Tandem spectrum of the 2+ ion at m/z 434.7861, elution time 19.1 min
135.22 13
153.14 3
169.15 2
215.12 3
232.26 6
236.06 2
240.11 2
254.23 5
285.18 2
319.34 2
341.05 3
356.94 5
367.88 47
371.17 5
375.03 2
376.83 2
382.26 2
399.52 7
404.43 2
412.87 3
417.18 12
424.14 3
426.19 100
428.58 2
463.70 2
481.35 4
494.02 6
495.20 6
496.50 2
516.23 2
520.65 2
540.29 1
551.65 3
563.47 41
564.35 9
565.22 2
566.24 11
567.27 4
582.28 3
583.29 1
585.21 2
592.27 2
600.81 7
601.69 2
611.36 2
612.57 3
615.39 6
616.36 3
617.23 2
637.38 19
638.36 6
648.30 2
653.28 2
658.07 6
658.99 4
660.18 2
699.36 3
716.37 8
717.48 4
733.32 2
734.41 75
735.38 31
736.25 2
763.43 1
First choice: K(+6)PAAAAVTK(+6), 99%
Modified residues: a heavy SILAC label on K1 and a heavy SILAC label on K9 | Calculated mass: 867.5581 Da | Precursor mass error: -0.5 ppm | Bonds covered: 8 of 8 | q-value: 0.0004 | Precursor neutral mass: 867.558 Da | Order not fixed by the main ion series: none
Peaks accounted for: 153.14 = y1, 254.23 = y2, 424.14 = y4, 495.20 = y5, 566.24 = y6, 637.38 = y7, 734.41 = y8, 367.88 = y8^2+, 232.26 = b2, 516.23 = b6, 615.39 = b7, 716.37 = b8, 135.22 = y1-H2O, 236.06 = y2-H2O, 215.12 = b2-NH3, 285.18 = b3-H2O, 699.36 = b8-NH3, 417.18 = a5, 426.19 = prec-H2O^2+, 567.27 = y6 M+1, 616.36 = b7 M+1, 638.36 = y7 M+1, 735.38 = y8 M+1

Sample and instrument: Organism(s): Mus musculus. Experimental condition: treatment: pulsed SILAC heavy lysine diet. Protein digestion was performed with trypsin. Ions fragmented via CID. Low-resolution MS/MS; allow 0.5 m/z on fragment masses.